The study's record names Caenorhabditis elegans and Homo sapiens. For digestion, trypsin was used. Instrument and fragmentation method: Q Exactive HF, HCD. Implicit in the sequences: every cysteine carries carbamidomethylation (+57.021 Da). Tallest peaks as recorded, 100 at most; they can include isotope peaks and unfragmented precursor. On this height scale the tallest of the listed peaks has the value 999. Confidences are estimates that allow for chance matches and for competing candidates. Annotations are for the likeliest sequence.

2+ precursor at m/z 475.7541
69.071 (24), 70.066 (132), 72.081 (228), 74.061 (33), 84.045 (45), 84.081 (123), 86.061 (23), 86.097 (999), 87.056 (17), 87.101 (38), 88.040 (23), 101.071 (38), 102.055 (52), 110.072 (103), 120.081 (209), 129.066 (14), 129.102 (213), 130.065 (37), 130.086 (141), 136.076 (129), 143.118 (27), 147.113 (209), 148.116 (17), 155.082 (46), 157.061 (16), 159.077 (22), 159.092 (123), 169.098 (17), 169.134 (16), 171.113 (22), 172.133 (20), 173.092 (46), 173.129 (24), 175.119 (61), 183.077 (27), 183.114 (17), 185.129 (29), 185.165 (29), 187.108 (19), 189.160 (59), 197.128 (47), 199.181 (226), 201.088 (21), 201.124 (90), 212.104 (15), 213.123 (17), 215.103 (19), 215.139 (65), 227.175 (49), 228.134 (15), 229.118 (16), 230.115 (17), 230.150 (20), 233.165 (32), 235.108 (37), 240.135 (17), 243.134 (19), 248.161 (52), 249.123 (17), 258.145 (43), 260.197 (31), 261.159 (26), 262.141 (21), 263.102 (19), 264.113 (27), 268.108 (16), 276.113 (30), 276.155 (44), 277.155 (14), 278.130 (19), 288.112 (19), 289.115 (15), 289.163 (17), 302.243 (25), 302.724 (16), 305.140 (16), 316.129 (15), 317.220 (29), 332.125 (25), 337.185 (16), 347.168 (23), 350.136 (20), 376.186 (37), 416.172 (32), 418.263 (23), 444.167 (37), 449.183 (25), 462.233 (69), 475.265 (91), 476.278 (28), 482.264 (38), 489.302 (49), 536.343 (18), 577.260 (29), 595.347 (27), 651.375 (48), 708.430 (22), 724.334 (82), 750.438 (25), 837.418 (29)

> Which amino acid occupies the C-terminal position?
Lysine, K.

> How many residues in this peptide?
The peptide has 7 residues.

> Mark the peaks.
y1 +K 147.113
y2 +E 276.155
y3 +W 462.233
y4 +D 577.260
y5 +F 724.334
y6 +L 837.418
b2 +IL 227.175
y1-18 129.102
y1-17 130.086
y2-18 258.145
a2 199.181
LF-28 internal 233.165
FD-28 internal 235.108
LF internal 261.159
FD internal 263.102
WE internal 316.129
LFD internal 376.186
FDW internal 449.183
immonium E-18 84.045
immonium K-17 84.081
immonium L/I 86.097
immonium D 88.040
immonium E 102.055
immonium F 120.081
immonium W 159.092
immonium L/I isotope 87.101
y1 isotope 148.116

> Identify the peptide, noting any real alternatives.
  ILFDWEK - 0.99

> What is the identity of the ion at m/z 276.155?
At m/z 276.155 the ion is y2, which denotes the last 2 residues (EK), charge 1+.

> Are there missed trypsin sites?
None.

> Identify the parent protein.
leucine--tRNA ligase (lars-2, Q23511, Caenorhabditis elegans), residues 141 to 147 (not unique: other genes encoding it, 1).

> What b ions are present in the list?
b2.